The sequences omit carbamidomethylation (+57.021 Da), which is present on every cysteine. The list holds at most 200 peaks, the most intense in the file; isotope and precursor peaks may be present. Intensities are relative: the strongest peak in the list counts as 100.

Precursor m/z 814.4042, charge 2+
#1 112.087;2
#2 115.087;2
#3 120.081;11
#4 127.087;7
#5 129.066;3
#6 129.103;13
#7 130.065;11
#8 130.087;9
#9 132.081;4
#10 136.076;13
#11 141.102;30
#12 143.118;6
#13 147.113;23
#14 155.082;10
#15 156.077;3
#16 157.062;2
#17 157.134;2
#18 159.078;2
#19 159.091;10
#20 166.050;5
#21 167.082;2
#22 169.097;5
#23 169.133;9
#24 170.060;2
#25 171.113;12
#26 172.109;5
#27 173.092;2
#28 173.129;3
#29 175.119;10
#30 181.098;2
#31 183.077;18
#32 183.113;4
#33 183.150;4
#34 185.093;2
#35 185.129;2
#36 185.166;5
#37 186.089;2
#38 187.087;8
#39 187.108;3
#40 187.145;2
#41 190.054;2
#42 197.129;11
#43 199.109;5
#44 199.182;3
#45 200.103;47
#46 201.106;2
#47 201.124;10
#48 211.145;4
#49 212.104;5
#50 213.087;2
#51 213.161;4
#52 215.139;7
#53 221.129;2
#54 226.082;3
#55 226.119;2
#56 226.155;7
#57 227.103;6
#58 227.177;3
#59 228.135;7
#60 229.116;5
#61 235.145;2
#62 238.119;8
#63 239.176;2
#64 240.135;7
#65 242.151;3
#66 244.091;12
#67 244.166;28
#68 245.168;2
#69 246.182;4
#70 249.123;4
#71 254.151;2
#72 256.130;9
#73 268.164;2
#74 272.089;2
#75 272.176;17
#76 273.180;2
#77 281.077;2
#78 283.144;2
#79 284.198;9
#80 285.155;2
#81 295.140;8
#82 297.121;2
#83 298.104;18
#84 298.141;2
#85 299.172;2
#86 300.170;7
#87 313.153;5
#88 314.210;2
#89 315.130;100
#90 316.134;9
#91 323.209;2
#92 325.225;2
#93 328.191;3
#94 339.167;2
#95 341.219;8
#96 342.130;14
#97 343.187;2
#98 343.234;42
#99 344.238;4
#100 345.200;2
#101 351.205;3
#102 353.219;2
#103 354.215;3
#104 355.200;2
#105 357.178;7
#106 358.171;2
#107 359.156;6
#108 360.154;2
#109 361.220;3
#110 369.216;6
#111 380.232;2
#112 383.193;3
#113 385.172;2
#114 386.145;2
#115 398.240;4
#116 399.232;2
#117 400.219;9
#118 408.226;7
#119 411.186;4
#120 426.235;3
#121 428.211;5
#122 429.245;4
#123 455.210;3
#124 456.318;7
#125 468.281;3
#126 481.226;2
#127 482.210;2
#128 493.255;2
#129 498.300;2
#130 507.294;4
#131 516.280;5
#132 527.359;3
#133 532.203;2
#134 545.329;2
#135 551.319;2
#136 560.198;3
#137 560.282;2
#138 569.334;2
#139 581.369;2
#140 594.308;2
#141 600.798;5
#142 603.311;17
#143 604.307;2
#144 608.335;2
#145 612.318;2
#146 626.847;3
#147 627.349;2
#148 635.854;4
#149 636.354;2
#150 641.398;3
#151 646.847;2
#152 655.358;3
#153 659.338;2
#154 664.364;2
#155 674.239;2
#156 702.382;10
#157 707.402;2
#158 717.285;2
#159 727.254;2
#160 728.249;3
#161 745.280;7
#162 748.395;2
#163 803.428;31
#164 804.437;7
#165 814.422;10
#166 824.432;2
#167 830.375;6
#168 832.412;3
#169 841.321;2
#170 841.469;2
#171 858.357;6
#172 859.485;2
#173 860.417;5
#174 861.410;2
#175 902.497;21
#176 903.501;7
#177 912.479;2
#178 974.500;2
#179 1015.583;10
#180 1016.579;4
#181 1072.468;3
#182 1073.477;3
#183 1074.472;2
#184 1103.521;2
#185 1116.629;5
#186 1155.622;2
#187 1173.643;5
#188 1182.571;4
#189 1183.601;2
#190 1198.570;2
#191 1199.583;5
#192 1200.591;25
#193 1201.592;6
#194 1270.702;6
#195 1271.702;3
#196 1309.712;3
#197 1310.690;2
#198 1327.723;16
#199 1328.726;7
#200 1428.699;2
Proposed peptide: AQDLPEDW(diox)NALPVK
Estimated probability: 85%
Chemical formula: C72H110N18O25
Precursor error: +3.0 ppm
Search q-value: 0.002
Protein match: Protein disulfide-isomerase 1 (pdi-1, Q17967)
Species: Caenorhabditis elegans
Precursor neutral mass: 1626.794 Da
Identified fragments:
* 129.103 = y1-H2O
* 130.087 = y1-NH3
* 147.113 = y1
* 159.091 = immonium W
* 172.109 = a2
* 183.077 = b2-NH3
* 200.103 = b2
* 201.106 = b2 13C
* 246.182 = y2
* 297.121 = b3-H2O
* 298.104 = b3-NH3
* 299.172 = internal NAL
* 315.130 = b3
* 316.134 = b3 13C
* 325.225 = y3-H2O
* 342.130 = internal PED
* 343.234 = y3
* 344.238 = y3 13C
* 357.178 = internal QDL
* 400.219 = a4
* 411.186 = b4-NH3
* 428.211 = b4
* 455.210 = internal DLPE
* 456.318 = y4
* 527.359 = y5
* 560.198 = internal PEDW(diox)
* 600.798 = y10 2+
* 641.398 = y6
* 674.239 = internal PEDW(diox)N
* 745.280 = internal PEDW(diox)NA
* 974.500 = y8
* 1182.571 = y10-H2O
* 1200.591 = y10
* 1201.592 = y10 13C
* 1428.699 = y12

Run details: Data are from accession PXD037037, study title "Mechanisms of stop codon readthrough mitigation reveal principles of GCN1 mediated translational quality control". Species listed for the study: Caenorhabditis elegans and Homo sapiens. The proteins were cleaved with trypsin. Note that the data were acquired on Q Exactive HF with HCD fragmentation.